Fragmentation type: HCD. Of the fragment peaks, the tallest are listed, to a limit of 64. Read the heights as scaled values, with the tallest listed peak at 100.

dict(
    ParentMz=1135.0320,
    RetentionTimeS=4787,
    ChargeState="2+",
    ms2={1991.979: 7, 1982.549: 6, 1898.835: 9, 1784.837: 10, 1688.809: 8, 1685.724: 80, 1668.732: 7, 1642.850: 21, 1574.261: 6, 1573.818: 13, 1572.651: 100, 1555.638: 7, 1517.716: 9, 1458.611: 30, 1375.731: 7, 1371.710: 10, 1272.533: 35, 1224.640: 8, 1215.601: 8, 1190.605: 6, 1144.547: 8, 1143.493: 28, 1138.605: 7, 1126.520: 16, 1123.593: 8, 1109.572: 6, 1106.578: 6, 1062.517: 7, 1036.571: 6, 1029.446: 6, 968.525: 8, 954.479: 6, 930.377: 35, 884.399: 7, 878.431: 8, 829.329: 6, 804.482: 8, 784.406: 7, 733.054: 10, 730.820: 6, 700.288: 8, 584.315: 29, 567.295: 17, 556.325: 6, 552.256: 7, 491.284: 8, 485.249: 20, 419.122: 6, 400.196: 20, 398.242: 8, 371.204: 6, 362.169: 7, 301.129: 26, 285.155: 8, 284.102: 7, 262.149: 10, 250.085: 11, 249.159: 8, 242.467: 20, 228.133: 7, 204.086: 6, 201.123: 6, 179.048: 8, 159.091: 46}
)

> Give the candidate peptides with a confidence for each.
AIWNVINWENVTERYMAC(cam) (99%)

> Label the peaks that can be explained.
y1 179.048
y2 250.085
y5 700.288
y6 829.329
y7 930.377
y8 1029.446
y9 1143.493
y10 1272.533
y11 1458.611
y12 1572.651
y13 1685.724
y15 1898.835
b3 371.204
b4 485.249
b5 584.315
y12-NH3 1555.638
y14-NH3^2 884.399
b5-NH3 567.295
a5 556.325
parent-NH3^2 1126.520
int VT 201.123
int IN 228.133
int WN 301.129
int WNV 400.196
W immonium 159.091